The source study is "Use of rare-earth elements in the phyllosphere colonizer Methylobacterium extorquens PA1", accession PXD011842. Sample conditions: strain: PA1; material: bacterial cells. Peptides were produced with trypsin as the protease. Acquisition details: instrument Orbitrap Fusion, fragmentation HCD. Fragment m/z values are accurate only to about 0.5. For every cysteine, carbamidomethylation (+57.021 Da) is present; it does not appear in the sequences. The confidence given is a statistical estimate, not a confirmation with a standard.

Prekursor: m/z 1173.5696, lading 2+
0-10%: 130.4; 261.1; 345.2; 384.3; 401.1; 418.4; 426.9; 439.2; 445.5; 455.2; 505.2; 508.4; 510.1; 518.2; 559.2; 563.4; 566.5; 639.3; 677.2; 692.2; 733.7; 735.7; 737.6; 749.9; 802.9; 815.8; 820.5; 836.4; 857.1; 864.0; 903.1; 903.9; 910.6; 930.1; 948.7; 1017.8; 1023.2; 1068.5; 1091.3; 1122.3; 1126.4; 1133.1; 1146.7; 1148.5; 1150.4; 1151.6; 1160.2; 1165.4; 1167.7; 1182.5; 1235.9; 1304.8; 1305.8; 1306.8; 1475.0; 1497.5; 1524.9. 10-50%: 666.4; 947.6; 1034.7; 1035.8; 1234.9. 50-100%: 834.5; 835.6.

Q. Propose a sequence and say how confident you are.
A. LAACFMESMASLSIPATGYGIR, probability 99%

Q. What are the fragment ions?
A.
345.2 → y3
508.4 → y4
563.4 → b5
666.4 → y6 or a6
737.6 → y7
834.5 → y8
835.6 → y8 M+1
947.6 → y9
948.7 → y9 M+1
1034.7 → y10
1035.8 → y10 M+1
1234.9 → y12
1235.9 → y12 M+1
1305.8 → y13

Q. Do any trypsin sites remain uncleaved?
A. Missed cleavages: none.

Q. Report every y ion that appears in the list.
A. y3, y4, y7, y8, y9, y10, y12 and y13.